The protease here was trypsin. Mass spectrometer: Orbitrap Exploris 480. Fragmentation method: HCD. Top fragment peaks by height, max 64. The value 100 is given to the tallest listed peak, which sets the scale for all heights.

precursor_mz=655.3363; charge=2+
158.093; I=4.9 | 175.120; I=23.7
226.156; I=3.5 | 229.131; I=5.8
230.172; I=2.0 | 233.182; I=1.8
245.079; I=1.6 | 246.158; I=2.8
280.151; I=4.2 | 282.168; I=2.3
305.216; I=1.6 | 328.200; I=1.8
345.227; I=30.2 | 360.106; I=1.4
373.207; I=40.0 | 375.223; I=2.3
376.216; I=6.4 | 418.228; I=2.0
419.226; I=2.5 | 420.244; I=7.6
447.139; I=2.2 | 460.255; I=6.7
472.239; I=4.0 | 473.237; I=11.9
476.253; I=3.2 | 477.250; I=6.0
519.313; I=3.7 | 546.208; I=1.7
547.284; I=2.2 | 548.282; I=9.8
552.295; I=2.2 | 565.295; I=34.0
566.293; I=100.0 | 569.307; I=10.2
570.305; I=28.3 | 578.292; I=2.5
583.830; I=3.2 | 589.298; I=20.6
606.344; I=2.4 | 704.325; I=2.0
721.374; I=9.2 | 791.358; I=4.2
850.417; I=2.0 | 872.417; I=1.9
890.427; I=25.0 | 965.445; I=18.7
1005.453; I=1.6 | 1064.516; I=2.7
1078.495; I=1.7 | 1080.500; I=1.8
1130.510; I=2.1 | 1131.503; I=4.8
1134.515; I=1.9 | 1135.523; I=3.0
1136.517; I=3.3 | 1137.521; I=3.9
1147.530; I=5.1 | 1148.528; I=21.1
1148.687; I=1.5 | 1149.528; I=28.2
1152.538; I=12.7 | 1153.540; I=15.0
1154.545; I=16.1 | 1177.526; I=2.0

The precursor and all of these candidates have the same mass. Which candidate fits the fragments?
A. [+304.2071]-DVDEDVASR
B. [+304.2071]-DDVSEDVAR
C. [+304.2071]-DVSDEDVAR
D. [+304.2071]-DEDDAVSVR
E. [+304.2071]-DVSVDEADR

C, i.e. [+304.2071]-DVSDEDVAR.

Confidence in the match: 99%
Peak identities:
- 345.23: y3
- 890.43: y8
- 175.12: y1
- 589.30: y5
- 965.45: b6
- 721.37: b4
- 420.24: b1
- 460.26: y4
- 229.13: y2-NH3
- 158.09: y1-NH3
- 791.36: y7
- 519.31: b2
- 246.16: y2
- 1064.52: b7
- 606.34: b3
- 447.14: int. SDED
- 704.33: y6
- 850.42: b5
- 872.42: y8-H2O
- 328.20: y3-NH3
- 305.22: intact tag
- 360.11: int. DED